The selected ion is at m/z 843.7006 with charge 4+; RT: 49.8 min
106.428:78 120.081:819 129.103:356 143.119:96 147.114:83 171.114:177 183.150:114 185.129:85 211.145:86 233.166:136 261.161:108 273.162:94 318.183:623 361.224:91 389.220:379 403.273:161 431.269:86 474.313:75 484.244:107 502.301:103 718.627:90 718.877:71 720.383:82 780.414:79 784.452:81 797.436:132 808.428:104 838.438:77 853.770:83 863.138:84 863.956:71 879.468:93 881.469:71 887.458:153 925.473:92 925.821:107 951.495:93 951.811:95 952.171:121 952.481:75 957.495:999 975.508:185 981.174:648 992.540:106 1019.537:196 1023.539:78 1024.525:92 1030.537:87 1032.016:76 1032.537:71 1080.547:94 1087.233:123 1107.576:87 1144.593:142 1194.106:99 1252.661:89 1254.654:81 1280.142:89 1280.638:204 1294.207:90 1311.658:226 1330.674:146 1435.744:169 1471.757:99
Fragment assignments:
m/z 120.081: imm(F)
m/z 129.103: y1-18
m/z 143.119: a2
m/z 147.114: y1
m/z 171.114: b2
m/z 183.150: int(PL-28)
m/z 185.129: int(IA)
m/z 211.145: int(PL)
m/z 233.166: int(FI-28)
m/z 261.161: int(FI)
m/z 318.183: b3
m/z 389.220: int(GFIA)
m/z 403.273: a4
m/z 431.269: b4
m/z 474.313: a5
m/z 484.244: int(PLTGD)
m/z 502.301: b5
m/z 720.383: y13^2
m/z 808.428: y7
m/z 853.770: y24^3
m/z 879.468: y8
m/z 887.458: y25^3
m/z 957.495: y27^3
m/z 975.508: y9-17
m/z 981.174: y28^3
m/z 992.540: y9
m/z 1080.547: y20^2
m/z 1107.576: y10
m/z 1144.593: y21^2
m/z 1194.106: y22^2
m/z 1254.654: y11
m/z 1280.142: y24^2
m/z 1280.638: y24^2 iso1
m/z 1311.658: y12
m/z 1330.674: y25^2
m/z 1435.744: y27^2
Top hit: IGFIAPLTGDVKTFGESAQKGFDLALEQAGYK, 0.99
Modifications: none | Formula: C155H239N37O47 | Monoisotopic mass: 3370.7449 Da | Mass error: +8.4 ppm | Intensity explained: 74% | Neutral mass: 3370.773 Da | Order not fixed by the main ion series: I1-G2, P6-L7, G9-D10, T13-Q19, L26-Y31

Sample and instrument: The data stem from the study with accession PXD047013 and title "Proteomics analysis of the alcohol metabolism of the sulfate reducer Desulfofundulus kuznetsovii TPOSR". Species: Desulfofundulus sp. TPOSR. The sample: strain: TPOSR (DSM 110707); genome: GCF_011393055.1; material: cells; treatment: lactate (20 mM) as electron donor; time: mid-exponential phase. Proteins were subjected to digestion with trypsin. The peptide ions were fragmented by HCD; the mass spectrometer was Orbitrap Exploris 480.